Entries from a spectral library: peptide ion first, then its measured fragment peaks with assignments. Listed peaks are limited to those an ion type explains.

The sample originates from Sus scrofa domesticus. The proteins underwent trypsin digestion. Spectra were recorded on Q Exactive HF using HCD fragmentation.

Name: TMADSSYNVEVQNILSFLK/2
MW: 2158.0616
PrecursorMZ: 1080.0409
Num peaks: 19
101.070 19 Q immonium
120.081 23 F immonium
129.102 28 y1-H2O+
136.075 23 Y immonium
147.112 41 y1+
205.100 80 a2+
233.095 77 b2+
318.110 24 MAD internal
407.261 29 y3+
419.160 31 b4+
494.299 40 y4+
607.380 63 y5+
720.464 28 y6+
738.285 26 b7-H2O+
834.520 38 y7+
962.572 48 y8+
1061.638 50 y9+
1190.660 100 y10+
1403.786 34 y12+
Estimated probability: 99%

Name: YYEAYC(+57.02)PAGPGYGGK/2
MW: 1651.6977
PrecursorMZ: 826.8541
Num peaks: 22
129.102 9 y1-H2O+
133.043 8 C(cam) immonium
136.075 100 Y immonium
147.113 7 y1+
155.081 6 GP internal
201.087 7 EA internal
261.155 15 y3+
293.113 12 YE internal
299.138 94 a2+
318.141 6 PGY internal
327.132 50 b2+
364.149 21 YEA internal
424.218 13 y4+
456.176 26 b3+
527.211 13 b4+
578.288 39 y6+
635.312 51 y7+
706.344 12 y8+
803.401 86 y9+
946.402 8 y10-NH3+
963.425 33 y10+
1126.493 18 y11+
Estimated probability: 99%